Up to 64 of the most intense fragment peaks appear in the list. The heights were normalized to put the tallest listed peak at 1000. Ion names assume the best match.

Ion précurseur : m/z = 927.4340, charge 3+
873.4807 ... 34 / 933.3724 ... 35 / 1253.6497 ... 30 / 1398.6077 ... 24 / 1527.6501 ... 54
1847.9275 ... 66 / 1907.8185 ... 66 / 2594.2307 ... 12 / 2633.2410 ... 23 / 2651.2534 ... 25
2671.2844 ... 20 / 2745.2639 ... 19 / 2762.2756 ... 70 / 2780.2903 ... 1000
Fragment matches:
873.4807 y(8)
1253.6497 y(12)
1847.9275 y(17)
2594.2307 y(23)
933.3724 b(8)
1398.6077 b(12)
1527.6501 b(13) +E
1907.8185 b(17)
2633.2410 b(24)
2780.2903 parent
Possible identities:
  GERTEC(cam)AEPPRDEPPADGALKRAEE, probability 90%
Mods: carbamidomethylation on C6
Precursor error: -1.1 ppm
Matched intensity: 91%
Backbone bonds with an ion: 6 of 24
Protein match: Serine/threonine-protein phosphatase 5 (PPP5C, P53041)
Protein positions: 6-30
Stretches of unproven order: G1-E2, R3-E8, P9-D12, P14-D17, G18-E24

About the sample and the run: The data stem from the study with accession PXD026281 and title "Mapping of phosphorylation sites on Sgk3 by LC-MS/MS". This one is from Homo sapiens. The protein sample was treated with Glu-C for digestion. The mass spectrometer was Q Exactive. These are deconvoluted peaks, so an ion of higher charge, the precursor included, can appear at its 1+ m/z.